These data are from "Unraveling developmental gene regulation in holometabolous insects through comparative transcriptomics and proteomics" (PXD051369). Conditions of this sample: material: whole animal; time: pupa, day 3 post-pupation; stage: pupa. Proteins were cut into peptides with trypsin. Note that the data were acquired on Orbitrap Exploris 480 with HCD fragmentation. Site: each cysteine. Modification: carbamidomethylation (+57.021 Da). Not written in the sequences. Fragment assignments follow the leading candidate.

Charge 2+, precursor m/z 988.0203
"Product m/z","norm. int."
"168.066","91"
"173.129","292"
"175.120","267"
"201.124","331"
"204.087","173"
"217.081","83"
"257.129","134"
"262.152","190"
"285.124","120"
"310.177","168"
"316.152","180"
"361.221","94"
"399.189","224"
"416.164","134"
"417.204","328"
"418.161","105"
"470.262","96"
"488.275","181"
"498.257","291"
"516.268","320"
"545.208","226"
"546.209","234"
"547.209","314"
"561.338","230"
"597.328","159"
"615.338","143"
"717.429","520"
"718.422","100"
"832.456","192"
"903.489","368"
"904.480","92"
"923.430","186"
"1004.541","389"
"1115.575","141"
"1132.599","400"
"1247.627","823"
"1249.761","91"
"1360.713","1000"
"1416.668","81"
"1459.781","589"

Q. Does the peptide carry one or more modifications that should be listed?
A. Yes. On the peptide: deamidation on N12.

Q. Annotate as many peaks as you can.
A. y1 at 175.120 | y2 at 262.152 | y3 at 361.221 | y5 at 561.338 | y7 at 717.429 | y8 at 832.456 | y9 at 903.489 | y10 at 1004.541 | y11 at 1132.599 | y12 at 1247.627 | y13 at 1360.713 | y14 at 1459.781 | b2 at 201.124 | b4 at 417.204 | b5 at 516.268 | b6 at 615.338 | y11-NH3 at 1115.575 | b4-H2O at 399.189 | b5-H2O at 498.257 | b6-H2O at 597.328 | a2 at 173.129 | a5 at 488.275 | int TD at 217.081 | int TDV at 316.152

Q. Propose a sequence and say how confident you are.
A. SLTDVVLDQTAN[Deamidated]GVSLVSR - high, 98%

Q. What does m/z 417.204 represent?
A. It is b4 at m/z 417.204: the first 4 residues (SLTD), charge 1+.

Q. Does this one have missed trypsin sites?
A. No missed sites.